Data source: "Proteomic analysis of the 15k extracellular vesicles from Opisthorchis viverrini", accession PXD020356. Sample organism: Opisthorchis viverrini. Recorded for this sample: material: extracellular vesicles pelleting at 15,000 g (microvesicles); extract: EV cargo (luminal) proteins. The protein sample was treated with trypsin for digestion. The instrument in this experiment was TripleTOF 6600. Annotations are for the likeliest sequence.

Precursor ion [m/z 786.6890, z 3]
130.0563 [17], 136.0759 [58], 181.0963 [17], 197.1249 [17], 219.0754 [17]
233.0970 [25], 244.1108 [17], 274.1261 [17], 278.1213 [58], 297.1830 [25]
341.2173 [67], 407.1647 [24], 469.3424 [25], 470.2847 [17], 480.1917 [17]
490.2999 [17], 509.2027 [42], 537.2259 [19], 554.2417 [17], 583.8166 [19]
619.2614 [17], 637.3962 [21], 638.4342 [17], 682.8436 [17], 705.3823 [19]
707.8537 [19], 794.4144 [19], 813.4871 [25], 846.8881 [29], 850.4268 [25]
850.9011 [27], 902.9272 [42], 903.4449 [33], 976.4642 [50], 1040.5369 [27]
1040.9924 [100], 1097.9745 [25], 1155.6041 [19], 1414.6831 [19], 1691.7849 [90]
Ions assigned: [(341.2173, "y(3)"), (637.3962, "y(6)"), (1414.6831, "y(12)"), (1691.7849, "y(14)"), (902.9272, "y(15)++"), (976.4642, "y(16)++"), (1040.9924, "y(17)++"), (407.1647, "b(3)"), (1097.9745, "b(18)-NH3++"), (136.0759, "imm(Y)")]
Proposed peptides:
#1 YNEFLNYMEDQNC(+57.02)PAKPPK (confidence 0.90)
Modified residues: carbamidomethylation on C13
Error: -0.2 ppm
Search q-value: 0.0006
Residues whose order the peaks leave open: Y1-N2, N6-Y7, M8-C13, P14-K16, P17-K19